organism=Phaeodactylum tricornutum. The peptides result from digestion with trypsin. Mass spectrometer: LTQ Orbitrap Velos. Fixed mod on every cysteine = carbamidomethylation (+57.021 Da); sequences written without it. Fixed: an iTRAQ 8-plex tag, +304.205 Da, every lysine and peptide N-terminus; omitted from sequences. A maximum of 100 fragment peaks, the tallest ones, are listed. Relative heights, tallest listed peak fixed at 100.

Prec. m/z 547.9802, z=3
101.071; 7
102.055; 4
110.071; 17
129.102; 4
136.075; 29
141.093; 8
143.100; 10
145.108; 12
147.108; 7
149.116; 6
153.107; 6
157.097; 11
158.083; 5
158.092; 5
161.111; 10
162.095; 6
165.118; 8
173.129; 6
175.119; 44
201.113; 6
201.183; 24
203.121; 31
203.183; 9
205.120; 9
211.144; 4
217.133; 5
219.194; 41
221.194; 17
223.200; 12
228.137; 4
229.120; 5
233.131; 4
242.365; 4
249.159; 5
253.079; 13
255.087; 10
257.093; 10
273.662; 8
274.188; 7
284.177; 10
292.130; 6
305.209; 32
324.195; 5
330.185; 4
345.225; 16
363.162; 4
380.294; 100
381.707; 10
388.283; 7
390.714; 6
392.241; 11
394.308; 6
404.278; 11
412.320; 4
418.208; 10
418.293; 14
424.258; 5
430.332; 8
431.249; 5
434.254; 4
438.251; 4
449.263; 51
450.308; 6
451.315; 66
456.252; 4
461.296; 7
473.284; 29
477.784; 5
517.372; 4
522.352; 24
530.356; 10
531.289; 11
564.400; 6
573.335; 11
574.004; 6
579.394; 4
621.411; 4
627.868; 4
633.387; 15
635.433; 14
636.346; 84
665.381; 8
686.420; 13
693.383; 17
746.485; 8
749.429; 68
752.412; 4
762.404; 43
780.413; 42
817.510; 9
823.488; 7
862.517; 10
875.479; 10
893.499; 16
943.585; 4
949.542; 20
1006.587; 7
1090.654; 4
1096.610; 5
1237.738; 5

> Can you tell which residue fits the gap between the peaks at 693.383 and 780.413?
Difference 87.030, in line with serine (S) (residue mass 87.032).

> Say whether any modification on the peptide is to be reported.
No, none.

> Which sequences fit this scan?
SGPFSILYQAVR [confident]

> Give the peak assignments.
636.346 y5, 749.429 y6, 449.263 b2, 175.119 y1, 762.404 b5-H2O, 780.413 b5, 136.075 immonium Y, 473.284 y4, 949.542 y8, 693.383 b4, 893.499 b6, 345.225 y3, 392.241 b1, 875.479 b6-H2O, 862.517 y7, 1006.587 b7, 274.188 y2, 101.071 immonium Q, 1096.610 y9, 431.249 b2-H2O, 158.092 y1-NH3, 456.252 y4-NH3

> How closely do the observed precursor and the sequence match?
With a calculated m/z of 547.9804, the error comes to -0.3 ppm.

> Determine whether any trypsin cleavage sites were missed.
No missed cleavages.

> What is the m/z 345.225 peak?
The peak at m/z 345.225 belongs to y3, i.e. the last 3 residues (AVR), charge 1+.

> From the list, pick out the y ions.
y1, y2, y3, y4, y5, y6, y7, y8 and y9.